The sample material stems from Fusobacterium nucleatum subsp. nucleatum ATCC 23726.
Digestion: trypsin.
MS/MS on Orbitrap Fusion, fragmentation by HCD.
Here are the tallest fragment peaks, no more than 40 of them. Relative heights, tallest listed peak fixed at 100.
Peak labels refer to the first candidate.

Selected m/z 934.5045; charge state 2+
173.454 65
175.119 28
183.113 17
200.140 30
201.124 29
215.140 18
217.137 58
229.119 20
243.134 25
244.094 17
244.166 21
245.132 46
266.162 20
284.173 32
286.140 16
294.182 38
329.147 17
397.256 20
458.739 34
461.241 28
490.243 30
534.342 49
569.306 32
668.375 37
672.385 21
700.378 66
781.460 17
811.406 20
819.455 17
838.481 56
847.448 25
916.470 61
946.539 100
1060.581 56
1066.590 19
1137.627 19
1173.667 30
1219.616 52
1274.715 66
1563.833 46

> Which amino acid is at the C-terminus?
Arginine, i.e. R.

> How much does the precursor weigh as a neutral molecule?
1866.994 Da, i.e. (m/z − 1.00728) × 2.

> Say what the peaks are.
{"y1 +R": 175.119, "y4 +FIV": 534.342, "y8": 946.539, "y9 +N": 1060.581, "y10 +L": 1173.667, "y11 +T": 1274.715, "b2 +MI": 245.132, "a2": 217.137}

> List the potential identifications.
MIYSVTLNPSIDFIVR
Est. probability: 99%
Runners-up: nothing close

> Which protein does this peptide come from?
1-phosphofructokinase (pfkB, D5RB97), residues 6 to 21.